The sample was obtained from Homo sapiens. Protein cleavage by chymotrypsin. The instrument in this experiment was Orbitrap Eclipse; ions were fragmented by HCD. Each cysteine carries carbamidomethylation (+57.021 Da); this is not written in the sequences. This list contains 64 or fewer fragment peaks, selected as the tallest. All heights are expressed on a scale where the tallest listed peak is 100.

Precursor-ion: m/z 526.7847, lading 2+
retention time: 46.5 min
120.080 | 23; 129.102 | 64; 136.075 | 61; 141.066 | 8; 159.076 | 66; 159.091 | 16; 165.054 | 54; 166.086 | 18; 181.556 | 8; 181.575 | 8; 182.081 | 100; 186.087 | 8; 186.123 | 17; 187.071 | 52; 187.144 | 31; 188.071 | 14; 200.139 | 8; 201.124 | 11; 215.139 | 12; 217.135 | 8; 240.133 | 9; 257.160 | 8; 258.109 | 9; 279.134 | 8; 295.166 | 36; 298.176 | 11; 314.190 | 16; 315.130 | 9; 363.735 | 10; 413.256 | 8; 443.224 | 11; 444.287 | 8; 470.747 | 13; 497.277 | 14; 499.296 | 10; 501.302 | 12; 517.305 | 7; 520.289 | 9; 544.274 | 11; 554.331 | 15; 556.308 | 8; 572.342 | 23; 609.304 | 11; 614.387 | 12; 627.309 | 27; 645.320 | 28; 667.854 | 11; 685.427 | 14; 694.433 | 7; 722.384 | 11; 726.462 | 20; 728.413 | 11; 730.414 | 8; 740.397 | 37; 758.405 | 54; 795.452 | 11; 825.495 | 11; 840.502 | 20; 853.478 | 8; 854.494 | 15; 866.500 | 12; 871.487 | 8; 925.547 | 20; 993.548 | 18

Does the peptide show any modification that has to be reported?
None.

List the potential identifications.
1) DAAGKTTILY: very high, 99%

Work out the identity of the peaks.
136.075 = immonium Y, 159.076 = a2, 182.081 = y1, 186.123 = int(GK), 187.071 = b2, 187.144 = int(TI-CO), 215.139 = int(TI), 257.160 = int(AGK), 258.109 = b3, 295.166 = y2, 315.130 = b4, 443.224 = b5, 544.274 = b6, 627.309 = b7-H2O, 645.320 = b7, 730.414 = a8, 740.397 = b8-H2O, 758.405 = b8, 853.478 = b9-H2O, 866.500 = y8, 871.487 = b9

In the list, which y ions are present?
y1, y2 and y8.